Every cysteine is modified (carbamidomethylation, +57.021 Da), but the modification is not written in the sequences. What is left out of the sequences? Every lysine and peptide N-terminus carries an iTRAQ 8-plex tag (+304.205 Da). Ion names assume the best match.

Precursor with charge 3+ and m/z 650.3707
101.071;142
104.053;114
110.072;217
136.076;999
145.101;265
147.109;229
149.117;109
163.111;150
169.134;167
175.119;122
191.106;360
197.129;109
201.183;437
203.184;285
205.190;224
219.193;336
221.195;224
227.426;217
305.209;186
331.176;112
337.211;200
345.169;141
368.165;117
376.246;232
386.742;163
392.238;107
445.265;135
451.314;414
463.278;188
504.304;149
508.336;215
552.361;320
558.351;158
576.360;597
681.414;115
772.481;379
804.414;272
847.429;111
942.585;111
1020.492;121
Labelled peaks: [(136.08, "immonium Y"), (305.21, "cleaved tag"), (376.25, "b1"), (445.27, "b2-18"), (451.31, "y1"), (463.28, "b2"), (552.36, "y2"), (558.35, "b3-18"), (576.36, "b3"), (772.48, "b5"), (942.59, "b7")]
Interpretation: ASIPVVAYYETK, good, 90%
Chemical formula: C77[13C]14H145N19[15N]2O25
Monoisotopic mass: 1948.1131 Da
Error: -11.7 ppm
Bond coverage: 7 of 11
Protein's organism: Capra hircus
Order not fixed by the main ion series: P4-V5, V6-A7, Y8-E10

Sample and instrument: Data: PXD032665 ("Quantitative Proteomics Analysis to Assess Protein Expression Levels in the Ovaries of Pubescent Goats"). The sample was sourced from Capra hircus. Recorded for this sample: strain: Anhui white goat; material: ovary; itraq mix: prepubertal and pubertal ovaries. The digestion used trypsin. Instrument used: Q Exactive HF.